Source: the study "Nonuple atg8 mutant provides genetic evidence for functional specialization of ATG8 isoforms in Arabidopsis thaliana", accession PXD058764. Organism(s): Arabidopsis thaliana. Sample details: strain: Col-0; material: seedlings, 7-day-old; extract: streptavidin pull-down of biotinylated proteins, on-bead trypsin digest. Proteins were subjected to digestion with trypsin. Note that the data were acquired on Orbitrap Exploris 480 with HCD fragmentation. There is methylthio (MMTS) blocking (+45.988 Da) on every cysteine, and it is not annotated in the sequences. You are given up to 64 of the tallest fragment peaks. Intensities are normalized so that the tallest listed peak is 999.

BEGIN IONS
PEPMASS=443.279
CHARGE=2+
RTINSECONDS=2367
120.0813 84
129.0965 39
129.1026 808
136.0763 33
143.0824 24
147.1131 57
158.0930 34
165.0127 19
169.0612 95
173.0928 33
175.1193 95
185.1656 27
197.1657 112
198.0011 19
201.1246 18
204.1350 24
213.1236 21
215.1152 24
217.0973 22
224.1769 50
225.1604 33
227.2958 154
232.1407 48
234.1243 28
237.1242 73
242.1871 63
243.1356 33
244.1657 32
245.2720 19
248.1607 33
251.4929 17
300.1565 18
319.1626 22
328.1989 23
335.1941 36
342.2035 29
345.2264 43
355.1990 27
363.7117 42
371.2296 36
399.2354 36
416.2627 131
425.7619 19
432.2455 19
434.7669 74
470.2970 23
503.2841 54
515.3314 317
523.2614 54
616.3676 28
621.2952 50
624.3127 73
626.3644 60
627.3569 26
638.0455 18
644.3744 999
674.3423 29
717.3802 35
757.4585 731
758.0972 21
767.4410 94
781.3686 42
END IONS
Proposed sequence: KLEVALGR
P(correct): 0.99
Chemical formula: C39H72N12O11
Calculated mass: 884.5444 Da
Backbone bonds with an ion: 7 of 7
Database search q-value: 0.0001
Stretches of unproven order: none
Peak assignments:
- y6, 644.3744
- y7, 757.4585
- y5, 515.3314
- y4, 416.2627
- y1, 175.1193
- p-NH3 2+, 434.7669
- b2, 242.1871
- y6-H2O, 626.3644
- b2-H2O, 224.1769
- y2, 232.1407
- y3, 345.2264
- b3, 371.2296
- y4-NH3, 399.2354
- y1-NH3, 158.0930
- b2-NH3, 225.1604
- int. LE, 243.1356
- int. LEV, 342.2035
- y2-NH3, 215.1152
- b4, 470.2970
- y3-NH3, 328.1989
- int. EVA, 300.1565